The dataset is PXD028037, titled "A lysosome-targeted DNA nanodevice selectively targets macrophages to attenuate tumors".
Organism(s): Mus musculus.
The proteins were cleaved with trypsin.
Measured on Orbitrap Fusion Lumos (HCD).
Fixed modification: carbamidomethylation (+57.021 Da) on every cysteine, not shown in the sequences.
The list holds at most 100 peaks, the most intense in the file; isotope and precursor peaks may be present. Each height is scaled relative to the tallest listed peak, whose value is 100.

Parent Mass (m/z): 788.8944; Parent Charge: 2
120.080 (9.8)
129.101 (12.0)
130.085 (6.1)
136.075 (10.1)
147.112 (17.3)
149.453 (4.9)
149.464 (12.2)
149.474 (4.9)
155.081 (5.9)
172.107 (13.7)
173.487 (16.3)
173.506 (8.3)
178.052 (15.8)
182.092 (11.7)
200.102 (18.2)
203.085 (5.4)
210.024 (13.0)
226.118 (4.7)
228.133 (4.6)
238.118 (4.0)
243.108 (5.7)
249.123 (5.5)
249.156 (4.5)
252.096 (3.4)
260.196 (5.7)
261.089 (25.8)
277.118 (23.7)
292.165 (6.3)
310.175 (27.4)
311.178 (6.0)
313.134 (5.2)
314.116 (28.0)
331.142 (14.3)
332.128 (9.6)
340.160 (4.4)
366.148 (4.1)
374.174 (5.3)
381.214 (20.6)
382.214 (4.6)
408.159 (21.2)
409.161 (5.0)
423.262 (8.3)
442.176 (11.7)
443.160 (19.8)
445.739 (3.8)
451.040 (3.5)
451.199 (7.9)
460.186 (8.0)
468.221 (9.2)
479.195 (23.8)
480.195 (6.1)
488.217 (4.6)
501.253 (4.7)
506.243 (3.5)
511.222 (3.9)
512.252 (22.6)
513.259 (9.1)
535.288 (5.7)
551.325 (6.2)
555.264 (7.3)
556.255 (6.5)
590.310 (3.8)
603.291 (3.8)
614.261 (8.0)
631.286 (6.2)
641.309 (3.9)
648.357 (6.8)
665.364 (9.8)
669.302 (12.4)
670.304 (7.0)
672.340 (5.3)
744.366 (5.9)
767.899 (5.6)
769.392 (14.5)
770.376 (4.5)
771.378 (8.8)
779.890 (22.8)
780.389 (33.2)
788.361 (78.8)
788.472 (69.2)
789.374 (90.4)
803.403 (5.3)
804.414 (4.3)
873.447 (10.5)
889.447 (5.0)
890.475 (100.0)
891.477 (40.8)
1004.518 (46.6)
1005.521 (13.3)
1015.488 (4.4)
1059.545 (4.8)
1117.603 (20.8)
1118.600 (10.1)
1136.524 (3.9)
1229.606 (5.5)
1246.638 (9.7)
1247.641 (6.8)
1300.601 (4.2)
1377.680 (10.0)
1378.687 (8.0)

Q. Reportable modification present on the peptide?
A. Negative.

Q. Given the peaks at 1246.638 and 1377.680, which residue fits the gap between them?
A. Subtraction gives 131.042, which matches the residue mass of methionine (M) (131.040).

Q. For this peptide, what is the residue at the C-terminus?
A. Lysine (K)

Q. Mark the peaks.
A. 147.112 is y1; 260.196 is y2; 423.262 is y3; 551.325 is y4; 665.364 is y5; 890.475 is y7; 445.739 is y7²⁺; 1004.518 is y8; 1117.603 is y9; 1246.638 is y10; 1377.680 is y11; 200.102 is b2; 331.142 is b3; 460.186 is b4; 129.101 is y1-H2O; 130.085 is y1-NH3; 873.447 is y7-NH3; 1229.606 is y10-NH3; 182.092 is b2-H2O; 313.134 is b3-H2O; 314.116 is b3-NH3; 442.176 is b4-H2O; 443.160 is b4-NH3; 555.264 is b5-H2O; 669.302 is b6-H2O; 1136.524 is b10-H2O; 172.107 is a2; 779.890 is parent-H2O²⁺; 780.389 is parent-NH3²⁺; 203.085 is internal-AM; 226.118 is internal-PQ; 228.133 is internal-LN; 243.108 is internal-QN; 261.089 is internal-ME; 332.128 is internal-AME; 340.160 is internal-NPQ; 374.174 is internal-MEL; 468.221 is internal-PQNQ; 488.217 is internal-MELN; 631.286 is internal-PQNQY; 744.366 is internal-PQNQYL; 136.075 is immonium Y; 670.304 is b6-H2O M+1; 891.477 is y7 M+1; 1005.521 is y8 M+1; 1118.600 is y9 M+1; 1247.641 is y10 M+1; 1378.687 is y11 M+1

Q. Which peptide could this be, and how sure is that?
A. QAMELNPQNQYLK, probability 0.99

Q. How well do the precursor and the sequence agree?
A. m/z calculated: 788.8930. Resulting error: +1.7 ppm.

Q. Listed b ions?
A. b2, b3 and b4.

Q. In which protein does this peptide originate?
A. Interferon-induced protein with tetratricopeptide repeats 3 (Ifit3, Q64345), residues 198 to 210.